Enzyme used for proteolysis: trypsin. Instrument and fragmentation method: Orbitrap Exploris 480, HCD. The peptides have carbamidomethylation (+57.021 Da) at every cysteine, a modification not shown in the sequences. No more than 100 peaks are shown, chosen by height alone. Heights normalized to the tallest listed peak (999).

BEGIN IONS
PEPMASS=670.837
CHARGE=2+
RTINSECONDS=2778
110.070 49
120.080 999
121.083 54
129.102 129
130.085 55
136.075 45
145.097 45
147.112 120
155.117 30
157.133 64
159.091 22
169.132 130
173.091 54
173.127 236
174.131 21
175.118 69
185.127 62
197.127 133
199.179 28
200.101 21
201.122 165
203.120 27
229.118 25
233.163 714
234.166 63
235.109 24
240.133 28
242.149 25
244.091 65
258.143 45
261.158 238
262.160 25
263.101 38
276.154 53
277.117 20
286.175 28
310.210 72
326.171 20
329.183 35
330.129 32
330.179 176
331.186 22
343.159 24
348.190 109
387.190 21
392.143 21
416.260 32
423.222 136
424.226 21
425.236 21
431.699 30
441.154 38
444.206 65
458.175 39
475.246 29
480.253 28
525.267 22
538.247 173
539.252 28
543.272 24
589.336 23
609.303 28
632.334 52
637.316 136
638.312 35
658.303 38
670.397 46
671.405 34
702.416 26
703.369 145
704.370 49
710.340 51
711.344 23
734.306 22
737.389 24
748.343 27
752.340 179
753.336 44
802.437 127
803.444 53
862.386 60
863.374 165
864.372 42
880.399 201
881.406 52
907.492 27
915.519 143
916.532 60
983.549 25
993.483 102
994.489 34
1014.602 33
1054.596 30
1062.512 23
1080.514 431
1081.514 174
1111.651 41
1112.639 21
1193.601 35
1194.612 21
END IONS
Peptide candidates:
1. FLSIQDVDFEK (prob. 0.99)
Modifications: none; Calculated monoisotopic mass: 1339.6660 Da; Bond coverage: 10 of 10; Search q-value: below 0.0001; Measured neutral mass: 1339.659 Da; Stretches of unproven order: none
Peak labels:
mz,ion
120.080,imm F
121.083,imm F+i
129.102,y1-18
130.085,y1-17
147.112,y1
173.127,internal LS-28
174.131,internal LS-28+i
201.122,internal LS
233.163,a2
234.166,a2+i
235.109,internal DF-28
242.149,internal IQ
244.091,internal QD
258.143,y2-18
261.158,b2
262.160,b2+i
263.101,internal DF
276.154,y2
277.117,internal FE
330.129,internal DVD
330.179,b3-18
331.186,b3-18+i
343.159,internal QDV
348.190,b3
392.143,internal DFE
423.222,y3
424.226,y3+i
431.699,y7-18^2
444.206,internal SIQD
538.247,y4
539.252,y4+i
589.336,b5
637.316,y5
752.340,y6
862.386,y7-18
863.374,y7-17
864.372,y7-17+i
880.399,y7
881.406,y7+i
993.483,y8
994.489,y8+i
1062.512,y9-18
1080.514,y9
1081.514,y9+i
1193.601,y10
1194.612,y10+i